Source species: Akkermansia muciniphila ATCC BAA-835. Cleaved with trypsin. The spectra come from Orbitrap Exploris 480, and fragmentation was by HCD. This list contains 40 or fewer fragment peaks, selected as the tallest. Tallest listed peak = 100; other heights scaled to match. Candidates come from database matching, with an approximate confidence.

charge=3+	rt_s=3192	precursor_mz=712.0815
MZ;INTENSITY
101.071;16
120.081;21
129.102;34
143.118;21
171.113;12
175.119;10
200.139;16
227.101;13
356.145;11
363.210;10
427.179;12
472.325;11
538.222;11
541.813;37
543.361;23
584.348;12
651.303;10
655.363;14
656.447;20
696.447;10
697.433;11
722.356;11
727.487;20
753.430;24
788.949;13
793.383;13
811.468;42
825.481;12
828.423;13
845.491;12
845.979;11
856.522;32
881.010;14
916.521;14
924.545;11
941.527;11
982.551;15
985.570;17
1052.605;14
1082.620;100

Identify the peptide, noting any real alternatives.
1) NIKNLLDLQPEEAIAAILR: almost certain, 99%

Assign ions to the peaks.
{"y1 +R": 175.119, "y4 +AIL": 472.325, "y5 +A": 543.361, "y6 +I": 656.447, "y7 +A": 727.487, "y8 +E": 856.522, "y9 +E": 985.570, "y10 +P": 1082.620, "y10++": 541.813, "b6": 696.447, "b7 +D": 811.468, "b8 +L": 924.545, "b9 +Q": 1052.605, "y16-H2O++": 881.010, "a2": 200.139, "internal PE": 227.101, "internal PEE": 356.145, "immonium Q": 101.071}

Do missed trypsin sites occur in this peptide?
1 missed: after K3.